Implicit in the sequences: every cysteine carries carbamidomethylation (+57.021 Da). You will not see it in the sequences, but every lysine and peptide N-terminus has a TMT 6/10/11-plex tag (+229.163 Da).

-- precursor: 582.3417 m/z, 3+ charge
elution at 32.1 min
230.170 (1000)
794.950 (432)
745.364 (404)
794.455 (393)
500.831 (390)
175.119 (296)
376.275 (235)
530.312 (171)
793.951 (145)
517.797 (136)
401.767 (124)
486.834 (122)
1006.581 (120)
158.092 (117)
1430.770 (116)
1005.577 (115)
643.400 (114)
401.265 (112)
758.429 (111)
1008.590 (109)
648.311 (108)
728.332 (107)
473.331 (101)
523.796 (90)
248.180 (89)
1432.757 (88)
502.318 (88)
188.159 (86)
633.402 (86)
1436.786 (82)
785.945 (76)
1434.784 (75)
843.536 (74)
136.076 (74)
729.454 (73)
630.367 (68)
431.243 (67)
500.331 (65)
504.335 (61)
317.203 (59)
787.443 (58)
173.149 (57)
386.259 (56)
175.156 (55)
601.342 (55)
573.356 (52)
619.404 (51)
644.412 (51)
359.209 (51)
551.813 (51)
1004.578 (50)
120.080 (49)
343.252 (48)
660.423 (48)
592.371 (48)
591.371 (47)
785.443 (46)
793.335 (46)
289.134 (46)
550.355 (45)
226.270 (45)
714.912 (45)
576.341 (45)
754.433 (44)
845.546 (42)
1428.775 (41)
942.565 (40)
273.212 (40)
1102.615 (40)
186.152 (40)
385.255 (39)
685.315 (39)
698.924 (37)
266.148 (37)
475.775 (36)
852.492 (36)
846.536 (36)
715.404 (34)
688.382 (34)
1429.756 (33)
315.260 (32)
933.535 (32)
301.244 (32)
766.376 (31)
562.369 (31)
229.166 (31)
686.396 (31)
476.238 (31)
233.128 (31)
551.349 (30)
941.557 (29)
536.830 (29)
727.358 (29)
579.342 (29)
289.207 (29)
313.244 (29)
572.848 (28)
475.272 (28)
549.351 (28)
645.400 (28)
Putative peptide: SGGVIKPPAMSSR
ID confidence: very strong
PTMs: only the fixed ones
Chemical formula: C70[13C]8H135N19[15N]2O21S
Calculated monoisotopic mass: 1744.0071 Da
Error: -2.2 ppm
Matched intensity: 39%
Bond coverage: 10 of 12
Source protein: Dimethyladenosine transferase 2, mitochondrial (TFB2M, Q9H5Q4)
Protein positions: 158-170
Order not fixed by the main ion series: P8-A9
Explained peaks: 158.092 y1-NH3, 175.119 y1, 230.170 tag ion, 266.148 int(PPA), 289.207 a1, 317.203 b1, 431.243 b3, 500.831 b6 2+, 502.318 a4, 530.312 b4, 549.351 b7 2+, 551.813 y8 2+, 576.341 prec-H2O 3+, 633.402 b9 2+, 643.400 b5, 648.311 y6, 686.396 y11 2+, 698.924 b10 2+, 714.912 y12 2+, 727.358 y7-H2O, 728.332 y7-NH3, 745.364 y7, 785.945 b12 2+, 1102.615 y8

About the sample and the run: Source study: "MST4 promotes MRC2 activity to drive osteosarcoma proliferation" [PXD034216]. The sample was sourced from Homo sapiens. Conditions of this sample: strain: SaOS-2; material: osteosarcoma cells; tmt mix: MST4 overexpression and empty vector control, three replicates each. Proteolysis: trypsin. Precursors were fragmented using HCD; instrument: Orbitrap Fusion.